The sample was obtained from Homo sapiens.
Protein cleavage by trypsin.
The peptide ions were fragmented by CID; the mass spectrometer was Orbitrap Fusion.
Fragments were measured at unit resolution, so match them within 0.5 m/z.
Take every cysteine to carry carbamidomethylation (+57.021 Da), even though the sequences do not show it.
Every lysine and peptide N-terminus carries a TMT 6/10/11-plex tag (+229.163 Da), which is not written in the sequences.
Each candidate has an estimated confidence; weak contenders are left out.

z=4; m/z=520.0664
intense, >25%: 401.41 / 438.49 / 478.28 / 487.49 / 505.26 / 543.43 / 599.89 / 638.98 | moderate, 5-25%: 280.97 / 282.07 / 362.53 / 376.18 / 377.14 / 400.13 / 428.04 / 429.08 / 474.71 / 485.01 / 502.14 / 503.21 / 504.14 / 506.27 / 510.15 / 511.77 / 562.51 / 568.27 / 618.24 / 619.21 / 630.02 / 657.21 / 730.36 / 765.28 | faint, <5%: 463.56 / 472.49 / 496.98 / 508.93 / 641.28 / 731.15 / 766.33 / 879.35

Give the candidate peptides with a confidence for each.
VKDFHINFLEK 99%

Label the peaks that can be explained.
| m/z | ion |
|---|---|
| 438.49 | b7+++ |
| 487.49 | b8+++ |
| 401.41 | b3++ |
| 505.26 | y2 |
| 543.43 | b5++ |
| 638.98 | y8++ |
| 599.89 | b6++ |
| 568.27 | b10+++ |
| 618.24 | y3 |
| 506.27 | y2 13C |
| 376.18 | y1 |
| 362.53 | b5+++ |
| 765.28 | y4 |
| 619.21 | y3 13C |
| 730.36 | b8++ |
| 377.14 | y1 13C |
| 474.71 | b4++ |
| 496.98 | y6++ |
| 879.35 | y5 |
| 766.33 | y4 13C |

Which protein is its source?
Alanine aminotransferase 2 (GPT2, Q8TD30), residues 511 to 521.